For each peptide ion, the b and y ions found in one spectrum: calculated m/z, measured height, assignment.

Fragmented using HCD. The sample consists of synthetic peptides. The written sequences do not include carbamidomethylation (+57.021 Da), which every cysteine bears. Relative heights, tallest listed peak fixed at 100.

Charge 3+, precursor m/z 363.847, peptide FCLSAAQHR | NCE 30
156.5926 3 y2++
175.1190 33 y1+
256.1404 9 y4++
291.6590 13 y5++
308.1064 14 b2+
312.1779 25 y2+
335.1750 18 y6++
391.7170 5 y7++
440.2365 25 y3+
471.7323 2 y8++
511.2736 40 y4+
582.3107 41 y5+
669.3427 100 y6+
782.4268 5 y7+

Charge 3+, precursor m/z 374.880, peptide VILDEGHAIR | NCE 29
175.1190 24 y1+
213.1598 20 b2+
248.6532 21 y4++
277.1639 22 y5++
288.2030 13 y2+
341.6852 33 y6++
359.2401 41 y3+
399.1987 69 y7++
455.7407 84 y8++
496.2990 22 y4+
512.2827 8 y9++
553.3205 62 y5+
682.3631 61 y6+
797.3900 100 y7+
910.4741 11 y8+

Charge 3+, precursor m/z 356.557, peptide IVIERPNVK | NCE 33
147.1128 43 y1+
213.1598 20 b2+
246.1812 10 y2+
307.1927 5 y5++
360.2242 3 y3+
371.7140 8 y6++
428.2560 52 y7++
457.2769 20 y4+
477.7902 19 y8++
613.3780 24 y5+
742.4206 100 y6+
855.5047 45 y7+

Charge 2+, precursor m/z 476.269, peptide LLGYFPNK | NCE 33
147.1128 7 y1+
227.1754 14 b2+
261.1557 11 y2+
284.1969 3 b3+
358.2085 100 y3+
505.2769 24 y4+
668.3402 3 y5+
725.3617 61 y6+
838.4457 16 y7+

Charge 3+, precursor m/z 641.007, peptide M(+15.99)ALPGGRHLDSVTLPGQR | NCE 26
219.0798 14 b2+
229.1295 1 y4++
332.1638 23 b3+
457.2518 7 y4+
475.2555 1 b9++
532.7689 2 b10++
570.3358 2 y5+
576.2849 2 b11++
611.8306 1 y11++
625.8192 1 b12++
671.3835 5 y6+
676.3430 2 b13++
732.8850 2 b14++
746.9026 4 y14++
795.4290 100 y15++
851.9710 8 y16++
857.4839 5 y8+
887.4896 4 y17++
972.5109 2 y9+

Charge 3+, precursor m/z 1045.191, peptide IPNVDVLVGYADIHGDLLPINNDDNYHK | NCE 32
147.1128 5 y1+
211.1441 13 b2+
284.1717 15 y2+
325.1870 21 b3+
424.2554 12 b4+
447.2350 4 y3+
539.2824 15 b5+
561.2780 17 y4+
615.2809 7 y10++
638.3508 31 b6+
676.3049 11 y5+
751.4349 9 b7+
782.4119 4 b15++
791.3318 6 y6+
814.3892 3 y14++
839.9254 24 b16++
850.5033 6 b8+
882.9186 14 y15++
896.4674 13 b17++
905.3748 7 y7+
939.4607 16 y16++
953.0095 3 b18++
1019.4177 15 y8+
1032.4927 4 y18++
1114.0244 4 y19++
1141.6252 4 b11+
1142.5350 22 y20++
1192.0693 16 y21++
1229.5546 100 y10+
1248.6113 19 y22++
1256.6521 10 b12+
1298.1455 6 y23++
1342.6385 12 y11+
1405.1932 7 y25++
1455.7227 7 y12+
1462.2147 4 y26++
1570.7496 6 y13+
1627.7711 16 y14+

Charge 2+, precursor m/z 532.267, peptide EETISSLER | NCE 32
175.1190 16 y1+
259.0925 10 b2+
304.1616 4 y2+
360.1401 4 b3+
417.2456 5 y3+
467.7456 1 y8++
504.2776 25 y4+
591.3097 100 y5+
704.3937 19 y6+
805.4414 30 y7+
934.4840 5 y8+

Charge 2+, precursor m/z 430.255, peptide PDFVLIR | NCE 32
175.1190 26 y1+
213.0870 49 b2+
288.2030 8 y2+
360.1554 16 b3+
401.2871 30 y3+
459.2238 3 b4+
500.3555 30 y4+
647.4239 79 y5+
762.4509 100 y6+

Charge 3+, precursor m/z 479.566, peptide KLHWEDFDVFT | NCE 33
120.0655 94 y1+
242.1863 3 b2+
267.1339 16 y2+
347.6872 3 b5++
379.2452 18 b3+
405.2007 11 b6++
478.7349 8 b7++
536.2484 100 b8++
565.3245 5 b4+
585.7825 11 b9++
694.3671 4 b5+
809.3940 9 b6+
956.4625 3 b7+
1071.4894 42 b8+
1170.5579 13 b9+

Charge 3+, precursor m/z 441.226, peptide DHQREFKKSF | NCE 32
166.0863 90 y1+
253.0931 95 b2+
253.1183 40 y2+
269.1300 9 b4++
328.6920 9 y5++
333.6513 9 b5++
381.1517 7 b3+
381.2133 14 y3+
407.1855 7 b6++
471.2330 24 b7++
509.3082 5 y4+
535.2805 100 b8++
537.2528 3 b4+
578.7965 29 b9++
603.8226 7 y9++
656.3766 2 y5+
666.2954 7 b5+
813.3638 7 b6+
941.4588 19 b7+

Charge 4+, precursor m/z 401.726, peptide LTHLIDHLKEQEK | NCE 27
147.1128 15 y1+
215.1390 11 b2+
276.1554 5 y2+
304.5030 10 y7+++
331.1794 6 y5++
342.8453 1 y8+++
352.1979 18 b3+
380.5400 1 y9+++
387.7214 15 y6++
404.2140 4 y3+
415.7296 5 b7++
418.2347 3 y10+++
456.2509 37 y7++
463.9210 85 y11+++
465.2820 5 b4+
486.5964 6 b12+++
497.6036 100 y12+++
513.7643 21 y8++
533.2566 15 y4+
570.3064 26 y9++
626.8484 61 y10++
661.3515 26 y5+
693.3930 3 b6+
695.3779 2 y11++
774.4356 10 y6+
830.4519 1 b7+
911.4945 1 y7+
1026.5215 2 y8+

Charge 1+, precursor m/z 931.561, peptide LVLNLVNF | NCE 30
213.1598 41 b2+
280.1292 14 y2+
326.2438 20 b3+
440.2867 100 b4+
553.3708 46 b5+
652.4392 7 b6+

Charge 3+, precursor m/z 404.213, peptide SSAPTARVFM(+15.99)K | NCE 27
147.1128 6 y1+
175.0713 16 b2+
294.1482 4 y2+
434.7391 7 y7++
441.2166 2 y3+
483.2655 100 y8++
518.7841 46 y9++
562.3000 14 y10++
767.4233 4 y6+
868.4709 9 y7+
965.5237 4 y8+